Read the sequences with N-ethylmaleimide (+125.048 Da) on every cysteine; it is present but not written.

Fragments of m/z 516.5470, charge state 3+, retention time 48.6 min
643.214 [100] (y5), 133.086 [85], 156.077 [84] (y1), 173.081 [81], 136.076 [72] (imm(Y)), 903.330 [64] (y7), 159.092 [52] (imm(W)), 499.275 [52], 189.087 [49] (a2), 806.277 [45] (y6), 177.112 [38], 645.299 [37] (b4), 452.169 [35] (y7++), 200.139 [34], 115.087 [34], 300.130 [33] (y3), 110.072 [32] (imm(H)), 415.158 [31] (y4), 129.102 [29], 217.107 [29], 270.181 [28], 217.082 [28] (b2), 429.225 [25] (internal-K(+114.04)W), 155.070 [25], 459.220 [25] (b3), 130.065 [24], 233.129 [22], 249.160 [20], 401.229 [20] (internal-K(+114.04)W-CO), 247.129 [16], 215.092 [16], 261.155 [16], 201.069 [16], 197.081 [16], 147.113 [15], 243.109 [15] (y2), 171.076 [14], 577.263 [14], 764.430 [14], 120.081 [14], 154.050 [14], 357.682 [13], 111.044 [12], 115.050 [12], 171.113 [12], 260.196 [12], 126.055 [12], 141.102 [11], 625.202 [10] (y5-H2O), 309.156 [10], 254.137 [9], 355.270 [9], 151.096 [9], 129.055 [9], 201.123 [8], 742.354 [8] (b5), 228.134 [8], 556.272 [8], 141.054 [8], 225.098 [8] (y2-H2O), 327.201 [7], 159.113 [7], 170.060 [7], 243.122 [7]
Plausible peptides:
1. SEK(+114.04)WPYCDGSH, probability 99%
Modifications: a diglycine remnant of ubiquitin on K3
Formula: C67H90N18O23S
Monoisotopic mass: 1546.6147 Da
Precursor error: +2.9 ppm
Bonds covered: 9 of 10
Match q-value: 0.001
Measured neutral mass: 1546.619 Da
Peptide ends: one end was not made by the enzyme
Stretches of unproven order: S1-E2

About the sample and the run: This one is from Caenorhabditis elegans. Recorded for this sample: material: whole worms; genotype: wild type; time: day 5 of adulthood; extract: diGly (K-ε-GG) peptide enrichment; treatment: rpn-6 RNAi. Proteolytic enzyme: trypsin. Run on Q Exactive HF, fragmented with HCD.